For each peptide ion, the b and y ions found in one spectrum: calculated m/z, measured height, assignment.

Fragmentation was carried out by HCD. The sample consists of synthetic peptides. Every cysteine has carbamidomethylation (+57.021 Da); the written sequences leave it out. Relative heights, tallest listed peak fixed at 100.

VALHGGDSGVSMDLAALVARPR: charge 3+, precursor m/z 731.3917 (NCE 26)
171.113:4.4 "b2"
175.119:6.2 "y1"
284.197:5.4 "b3"
421.256:11.7 "b4"
478.277:6.5 "b5"
483.814:4.0 "y9 2+"
699.898:5.0 "y13 2+"
728.409:5.0 "y14 2+"
771.925:13.3 "y15 2+"
829.438:4.9 "y16 2+"
857.949:16.4 "y17 2+"
886.460:100.0 "y18 2+"
954.989:23.3 "y19 2+"
1011.531:7.5 "y20 2+"
1226.547:4.1 "b13"

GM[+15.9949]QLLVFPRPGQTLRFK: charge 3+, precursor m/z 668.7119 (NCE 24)
147.113:13.7 "y1"
205.064:15.1 "b2"
333.123:25.2 "b3"
446.207:18.9 "b4"
559.291:17.3 "b5"
600.354:31.5 "y10 2+"
658.359:12.9 "b6"
673.888:77.5 "y11 2+"
723.422:100.0 "y12 2+"
779.964:88.1 "y13 2+"
805.428:6.7 "b7"
836.506:29.7 "y14 2+"
900.536:45.8 "y15 2+"

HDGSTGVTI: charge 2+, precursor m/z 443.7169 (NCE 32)
132.102:62.4 "y1"
233.150:100.0 "y2"
253.093:33.0 "b2"
310.115:8.6 "b3"
378.170:20.1 "b8 2+"
397.147:8.6 "b4"
498.194:6.6 "b5"
555.216:88.1 "b6"
654.284:72.8 "b7"
755.332:14.4 "b8"

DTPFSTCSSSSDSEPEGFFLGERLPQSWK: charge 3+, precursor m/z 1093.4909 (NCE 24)
147.113:4.3 "y1"
217.082:14.2 "b2"
314.135:14.5 "b3"
333.192:4.6 "y2"
420.224:8.8 "y3"
457.764:13.7 "y7 2+"
461.203:23.1 "b4"
548.235:18.2 "b5"
550.796:12.7 "y9 2+"
607.338:9.8 "y10 2+"
645.336:19.0 "y5"
649.283:8.5 "b6"
680.872:10.8 "y11 2+"
782.917:15.1 "y13 2+"
895.965:79.4 "y15 2+"
914.521:4.9 "y7"
960.486:6.1 "y16 2+"
983.378:5.0 "b9"
1004.002:49.4 "y17 2+"
1061.516:37.1 "y18 2+"
1100.585:10.4 "y9"
1105.032:38.5 "y19 2+"
1148.548:57.5 "y20 2+"
1192.064:58.8 "y21 2+"
1235.580:79.2 "y22 2+"
1272.469:6.6 "b12"
1315.595:100.0 "y23 2+"
1366.095:74.5 "b25 2+"
1366.119:74.5 "y24 2+"
1409.635:99.2 "y25 2+"
1483.169:22.3 "y26 2+"
1488.543:7.5 "b14"
1531.695:25.6 "y27 2+"
1564.827:7.0 "y13"
1790.922:7.1 "y15"

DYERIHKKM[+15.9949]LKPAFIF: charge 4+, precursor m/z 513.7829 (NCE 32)
166.086:100.0 "y1"
279.170:4.5 "y2"
471.743:8.1 "b7 2+"
535.791:6.7 "b8 2+"
542.964:4.6 "b13 3+"
564.241:2.3 "b4"
591.987:52.3 "b14 3+"
629.682:13.6 "b15 3+"
665.850:4.8 "b10 2+"
729.898:6.6 "b11 2+"
813.943:3.9 "b13 2+"
887.477:8.5 "b14 2+"

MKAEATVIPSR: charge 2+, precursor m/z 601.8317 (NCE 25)
175.119:3.3 "y1"
260.143:37.5 "b2"
262.151:0.9 "y2"
331.180:13.2 "b3"
359.204:30.0 "y3"
460.222:13.1 "b4"
472.288:20.0 "y4"
514.776:1.0 "b10 2+"
531.260:13.1 "b5"
536.311:26.9 "y10 2+"
571.356:14.4 "y5"
632.307:7.0 "b6"
672.404:32.4 "y6"
731.376:12.4 "b7"
743.441:31.9 "y7"
844.460:15.6 "b8"
872.484:30.3 "y8"
943.521:100.0 "y9"
1028.544:1.1 "b10"
1071.616:3.7 "y10"

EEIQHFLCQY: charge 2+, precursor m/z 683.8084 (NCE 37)
182.081:58.4 "y1"
259.092:48.3 "b2"
310.140:11.2 "y2"
372.177:9.3 "b3"
449.227:1.5 "b7 2+"
470.170:7.4 "y3"
500.235:10.4 "b4"
619.287:100.0 "y9 2+"
637.294:62.4 "b5"
784.362:55.8 "b6"
867.382:2.5 "y6"
897.446:24.5 "b7"
1057.477:5.0 "b8"

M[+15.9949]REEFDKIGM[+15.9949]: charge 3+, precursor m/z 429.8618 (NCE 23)
152.576:0.5 "b2 2+"
166.053:12.5 "y1"
217.097:2.6 "b3 2+"
223.075:13.9 "y2"
281.618:19.9 "b4 2+"
290.144:4.1 "y5 2+"
304.144:2.1 "b2"
336.159:11.5 "y3"
355.152:3.9 "b5 2+"
363.678:20.4 "y6 2+"
412.666:6.4 "b6 2+"
433.186:11.6 "b3"
464.254:22.9 "y4"
476.713:1.7 "b7 2+"
533.255:5.7 "b8 2+"
561.766:16.7 "b9 2+"
562.229:76.9 "b4"
570.771:9.7 "y9 2+"
579.281:100.0 "y5"
709.297:7.4 "b5"
726.349:27.2 "y6"
824.324:5.3 "b6"
855.392:0.7 "y7"
952.419:1.3 "b7"

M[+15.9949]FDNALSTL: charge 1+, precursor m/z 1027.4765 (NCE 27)
295.111:10.2 "b2"
410.138:10.5 "b3"
524.181:15.0 "b4"
595.218:100.0 "b5"
708.302:32.2 "b6"
795.334:7.9 "b7"
896.382:7.2 "b8"